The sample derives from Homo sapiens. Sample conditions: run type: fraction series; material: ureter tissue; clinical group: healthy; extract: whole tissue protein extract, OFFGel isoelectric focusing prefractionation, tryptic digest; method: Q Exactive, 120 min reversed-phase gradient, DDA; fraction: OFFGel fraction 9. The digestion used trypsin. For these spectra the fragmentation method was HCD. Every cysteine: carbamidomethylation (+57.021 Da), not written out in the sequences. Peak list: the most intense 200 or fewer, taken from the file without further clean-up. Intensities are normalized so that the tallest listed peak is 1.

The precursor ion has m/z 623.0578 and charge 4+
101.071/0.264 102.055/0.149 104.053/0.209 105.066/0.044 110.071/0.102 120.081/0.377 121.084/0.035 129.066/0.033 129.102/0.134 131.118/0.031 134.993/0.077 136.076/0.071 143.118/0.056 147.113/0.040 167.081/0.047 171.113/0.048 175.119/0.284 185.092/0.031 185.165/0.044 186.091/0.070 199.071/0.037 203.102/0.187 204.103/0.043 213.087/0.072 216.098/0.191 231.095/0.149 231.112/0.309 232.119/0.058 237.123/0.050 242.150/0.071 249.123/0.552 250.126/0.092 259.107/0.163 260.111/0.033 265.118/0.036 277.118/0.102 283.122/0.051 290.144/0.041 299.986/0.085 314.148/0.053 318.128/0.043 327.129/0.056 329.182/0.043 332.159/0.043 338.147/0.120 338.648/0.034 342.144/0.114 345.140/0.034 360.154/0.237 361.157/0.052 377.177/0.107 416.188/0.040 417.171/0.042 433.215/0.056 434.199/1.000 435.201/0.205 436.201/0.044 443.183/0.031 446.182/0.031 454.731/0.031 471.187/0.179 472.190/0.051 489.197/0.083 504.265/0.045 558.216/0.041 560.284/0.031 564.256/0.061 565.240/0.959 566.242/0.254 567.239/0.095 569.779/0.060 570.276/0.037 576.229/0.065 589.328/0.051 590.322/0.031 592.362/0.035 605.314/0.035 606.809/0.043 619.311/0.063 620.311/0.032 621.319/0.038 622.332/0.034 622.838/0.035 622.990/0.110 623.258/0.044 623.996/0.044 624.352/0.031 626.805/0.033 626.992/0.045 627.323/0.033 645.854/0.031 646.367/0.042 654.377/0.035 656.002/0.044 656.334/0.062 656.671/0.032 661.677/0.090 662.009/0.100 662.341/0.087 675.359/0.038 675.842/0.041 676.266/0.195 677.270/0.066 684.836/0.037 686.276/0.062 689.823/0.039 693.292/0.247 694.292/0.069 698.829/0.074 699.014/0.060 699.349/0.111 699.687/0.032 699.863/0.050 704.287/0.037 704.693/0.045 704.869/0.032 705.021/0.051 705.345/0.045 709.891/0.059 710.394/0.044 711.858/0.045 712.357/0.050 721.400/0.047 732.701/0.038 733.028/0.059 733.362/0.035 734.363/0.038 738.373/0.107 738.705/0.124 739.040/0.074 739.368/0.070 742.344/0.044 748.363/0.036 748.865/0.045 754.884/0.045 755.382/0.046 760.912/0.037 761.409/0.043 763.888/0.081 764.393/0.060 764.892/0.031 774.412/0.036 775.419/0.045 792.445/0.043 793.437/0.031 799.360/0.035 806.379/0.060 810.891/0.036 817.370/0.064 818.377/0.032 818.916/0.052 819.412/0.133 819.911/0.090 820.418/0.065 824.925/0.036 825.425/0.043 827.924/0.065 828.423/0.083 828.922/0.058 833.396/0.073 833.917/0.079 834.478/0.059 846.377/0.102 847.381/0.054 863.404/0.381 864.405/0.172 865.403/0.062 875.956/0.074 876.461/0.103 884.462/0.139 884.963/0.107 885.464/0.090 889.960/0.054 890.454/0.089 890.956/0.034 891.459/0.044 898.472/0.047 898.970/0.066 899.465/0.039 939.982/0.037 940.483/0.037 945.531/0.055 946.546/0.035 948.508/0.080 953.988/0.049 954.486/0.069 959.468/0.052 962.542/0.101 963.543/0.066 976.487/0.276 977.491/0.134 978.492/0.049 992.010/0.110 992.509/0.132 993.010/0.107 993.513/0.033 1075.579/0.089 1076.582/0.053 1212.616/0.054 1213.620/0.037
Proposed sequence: EFTESQLQEGKHVIGLQMGSN[Deamidated]R
Assignment confidence: firm, 99%
Theoretical neutral mass: 2488.2016 Da | Intensity explained: 68% | From protein: Transgelin (TAGLN, Q01995) | Species: Homo sapiens | Precursor neutral mass: 2488.202 Da | Residues whose order the peaks leave open: E1-F2, E9-K11, H12-V13
Annotated peaks:
101.071,imm. Q
102.055,a1
104.053,imm. M
110.071,imm. H
120.081,imm. F
121.084,imm. F isotope
143.118,int. IG-28
171.113,int. IG
175.119,y1
216.098,int. SQ
242.150,int. QL
249.123,a2
250.126,a2 isotope
259.107,b2-18
260.111,b2-18 isotope
277.118,b2
283.122,y5(2+)
290.144,y2
318.128,int. TES
327.129,int. ESQ-18
329.182,int. SQL
338.147,y6-18(2+)
338.648,y6-18(2+) isotope
345.140,int. ESQ
360.154,b3-18
361.157,b3-18 isotope
377.177,y3
416.188,y4-18
417.171,y4-17
434.199,y4
435.201,y4 isotope
436.201,y4 2nd isotope
489.197,b4-18
565.240,y5
566.242,y5 isotope
576.229,b5-18
606.809,y11(2+)
661.677,y18(3+)
662.009,y18(3+) isotope
662.341,y18(3+) 2nd isotope
676.266,y6-17
677.270,y6-17 isotope
693.292,y6
694.292,y6 isotope
698.829,b12-18(2+)
704.287,b6-18
704.693,y19(3+)
705.021,y19(3+) isotope
738.373,y20(3+)
738.705,y20(3+) isotope
739.040,y20(3+) 2nd isotope
739.368,y20(3+) 3rd isotope
748.363,b13-18(2+)
748.865,b13-17(2+)
754.884,y14-18(2+)
755.382,y14-17(2+)
763.888,y14(2+)
764.393,y14(2+) isotope
764.892,y14(2+) 2nd isotope
806.379,y7
817.370,b7-18
818.377,b7-18 isotope
818.916,y15-18(2+)
819.412,y15-17(2+)
819.911,y15-17(2+) isotope
820.418,y15-17(2+) 2nd isotope
827.924,y15(2+)
828.423,y15(2+) isotope
828.922,y15(2+) 2nd isotope
833.917,b15-17(2+)
846.377,y8-17
847.381,y8-17 isotope
863.404,y8
864.405,y8 isotope
865.403,y8 2nd isotope
875.956,y16-17(2+)
876.461,y16-17(2+) isotope
884.462,y16(2+)
884.963,y16(2+) isotope
885.464,y16(2+) 2nd isotope
889.960,b16-18(2+)
890.454,b16-17(2+)
890.956,b16-17(2+) isotope
891.459,b16-17(2+) 2nd isotope
898.970,b16(2+)
899.465,b16(2+) isotope
939.982,y17-17(2+)
940.483,y17-17(2+) isotope
948.508,y17(2+)
953.988,b17-18(2+)
954.486,b17-17(2+)
959.468,y9-17
976.487,y9
977.491,y9 isotope
978.492,y9 2nd isotope
992.010,y18(2+)
992.509,y18(2+) isotope
993.010,y18(2+) 2nd isotope
993.513,y18(2+) 3rd isotope
1212.616,y11
1213.620,y11 isotope